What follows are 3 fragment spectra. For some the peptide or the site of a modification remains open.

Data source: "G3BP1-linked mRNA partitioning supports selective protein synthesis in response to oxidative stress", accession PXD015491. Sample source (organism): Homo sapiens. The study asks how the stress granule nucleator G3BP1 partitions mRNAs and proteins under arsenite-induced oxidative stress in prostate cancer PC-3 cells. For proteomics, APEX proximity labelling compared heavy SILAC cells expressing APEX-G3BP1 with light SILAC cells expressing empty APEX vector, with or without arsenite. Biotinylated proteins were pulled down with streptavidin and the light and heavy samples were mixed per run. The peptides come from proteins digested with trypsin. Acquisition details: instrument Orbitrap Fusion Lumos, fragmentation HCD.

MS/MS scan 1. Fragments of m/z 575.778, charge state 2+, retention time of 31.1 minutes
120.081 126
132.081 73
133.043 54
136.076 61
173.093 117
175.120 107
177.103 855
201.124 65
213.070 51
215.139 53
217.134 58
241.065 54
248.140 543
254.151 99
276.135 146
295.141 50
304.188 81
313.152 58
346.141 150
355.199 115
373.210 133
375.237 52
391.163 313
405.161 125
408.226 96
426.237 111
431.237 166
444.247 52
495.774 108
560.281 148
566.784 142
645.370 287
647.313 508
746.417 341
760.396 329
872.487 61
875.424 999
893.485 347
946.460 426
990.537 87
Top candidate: (cam)-FADLSEAANR
Assignment confidence: fair, 80%
Close rivals: -
Fragment assignments:
120.081 126 imm(F)
132.081 73 unknown
133.043 54 unknown
136.076 61 unknown
173.093 117 unknown
175.120 107 y1
177.103 855 a1
201.124 65 internal LS
213.070 51 unknown
215.139 53 unknown
217.134 58 unknown
241.065 54 unknown
248.140 543 a2
254.151 99 unknown
276.135 146 b2
295.141 50 unknown
304.188 81 unknown
313.152 58 unknown
346.141 150 unknown
355.199 115 unknown
373.210 133 unknown
375.237 52 unknown
391.163 313 b3
405.161 125 unknown
408.226 96 unknown
426.237 111 unknown
431.237 166 y4
444.247 52 unknown
495.774 108 unknown
560.281 148 y5
566.784 142 unknown
645.370 287 unknown
647.313 508 y6
746.417 341 unknown
760.396 329 y7
872.487 61 unknown
875.424 999 y8
893.485 347 unknown
946.460 426 y9
990.537 87 unknown

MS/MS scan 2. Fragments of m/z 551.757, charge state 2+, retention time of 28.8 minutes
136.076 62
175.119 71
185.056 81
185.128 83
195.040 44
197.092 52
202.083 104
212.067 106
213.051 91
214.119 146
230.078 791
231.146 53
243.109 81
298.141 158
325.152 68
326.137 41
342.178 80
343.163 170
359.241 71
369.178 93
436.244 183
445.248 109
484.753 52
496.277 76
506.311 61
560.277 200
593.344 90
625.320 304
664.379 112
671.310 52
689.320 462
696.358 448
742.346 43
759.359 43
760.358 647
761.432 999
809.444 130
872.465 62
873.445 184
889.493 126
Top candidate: DNLAEDIM(ox)R(+10)
Assignment confidence: firm, 99%
Close rivals: -
Fragment assignments:
136.076 62 unknown
175.119 71 unknown
185.056 81 unknown
185.128 83 y1
195.040 44 unknown
197.092 52 unknown
202.083 104 a2
212.067 106 b2-H2O
213.051 91 b2-NH3
214.119 146 unknown
230.078 791 b2
231.146 53 unknown
243.109 81 unknown
298.141 158 unknown
325.152 68 b3-H2O
326.137 41 b3-NH3
342.178 80 unknown
343.163 170 b3
359.241 71 unknown
369.178 93 unknown
436.244 183 unknown
445.248 109 y3
484.753 52 unknown
496.277 76 y4-CH4SO
506.311 61 unknown
560.277 200 y4
593.344 90 unknown
625.320 304 y5-CH4SO
664.379 112 unknown
671.310 52 y5-H2O
689.320 462 y5
696.358 448 y6-CH4SO
742.346 43 y6-H2O
759.359 43 unknown
760.358 647 y6
761.432 999 unknown
809.444 130 y7-CH4SO
872.465 62 unknown
873.445 184 y7
889.493 126 unknown

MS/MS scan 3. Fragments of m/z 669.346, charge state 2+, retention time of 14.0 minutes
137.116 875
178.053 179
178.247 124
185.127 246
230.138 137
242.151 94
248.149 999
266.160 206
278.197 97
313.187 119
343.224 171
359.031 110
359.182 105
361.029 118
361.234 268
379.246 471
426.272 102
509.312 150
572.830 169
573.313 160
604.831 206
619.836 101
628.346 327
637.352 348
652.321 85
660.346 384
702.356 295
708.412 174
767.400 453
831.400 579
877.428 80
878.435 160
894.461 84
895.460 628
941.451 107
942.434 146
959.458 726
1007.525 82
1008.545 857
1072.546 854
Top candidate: EK(+8)LQEEM(ox)LQR(+10)
Assignment confidence: firm, 99%
Close rivals: -
Fragment assignments:
137.116 875 unknown
178.053 179 unknown
178.247 124 unknown
185.127 246 y1
230.138 137 unknown
242.151 94 internal LQ
248.149 999 b2-H2O
266.160 206 b2
278.197 97 unknown
313.187 119 y2
343.224 171 unknown
359.031 110 unknown
359.182 105 unknown
361.029 118 unknown
361.234 268 b3-H2O
379.246 471 b3
426.272 102 y3
509.312 150 y4-CH4SO
572.830 169 y9-CH4SO(2+)
573.313 160 y4
604.831 206 y9(2+)
619.836 101 unknown
628.346 327 unknown
637.352 348 precursor-CH4SO(2+)
652.321 85 unknown
660.346 384 precursor-H2O(2+)
702.356 295 y5
708.412 174 unknown
767.400 453 y6-CH4SO
831.400 579 y6
877.428 80 unknown
878.435 160 unknown
894.461 84 unknown
895.460 628 y7-CH4SO
941.451 107 y7-H2O
942.434 146 y7-NH3
959.458 726 y7
1007.525 82 unknown
1008.545 857 y8-CH4SO
1072.546 854 y8